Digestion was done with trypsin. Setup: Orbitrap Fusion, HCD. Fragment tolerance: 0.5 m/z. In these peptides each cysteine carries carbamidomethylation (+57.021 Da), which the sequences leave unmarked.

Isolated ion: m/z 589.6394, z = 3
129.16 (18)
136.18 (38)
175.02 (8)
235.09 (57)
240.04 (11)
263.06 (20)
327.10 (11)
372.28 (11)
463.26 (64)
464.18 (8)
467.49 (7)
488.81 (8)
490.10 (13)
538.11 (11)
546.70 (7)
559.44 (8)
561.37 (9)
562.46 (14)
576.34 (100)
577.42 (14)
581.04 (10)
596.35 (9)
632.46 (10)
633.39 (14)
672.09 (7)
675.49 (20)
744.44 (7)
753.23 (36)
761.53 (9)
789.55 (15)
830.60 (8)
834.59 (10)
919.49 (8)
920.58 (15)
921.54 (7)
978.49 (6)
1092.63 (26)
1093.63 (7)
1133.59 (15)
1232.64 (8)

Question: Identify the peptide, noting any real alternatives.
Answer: VYSGKVESGANVINSSR
Match probability: 0.99

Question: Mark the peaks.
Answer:
136.18  imm Y
175.02  y1
235.09  a2
263.06  b2
463.26  y4
464.18  y4 13C
490.10  b10(2+)
546.70  b11(2+)
576.34  y5
577.42  y5 13C
596.35  b12(2+)
672.09  y13-18(2+)
675.49  y6
753.23  y15(2+) or b15(2+)
789.55  y7
834.59  y16(2+)
978.49  b10
1092.63  b11
1093.63  b11 13C
1133.59  y11
1232.64  y12

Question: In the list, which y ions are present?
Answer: y1, y4, y5, y6, y7, y11, y12 and y16.

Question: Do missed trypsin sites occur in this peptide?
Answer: Count: 1. Location: after K5.

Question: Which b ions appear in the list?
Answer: b2, b10, b11 and b12.

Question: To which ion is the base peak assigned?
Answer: m/z: 576.34 | Ion: y5 | Description: the last 5 residues (INSSR), charge 1+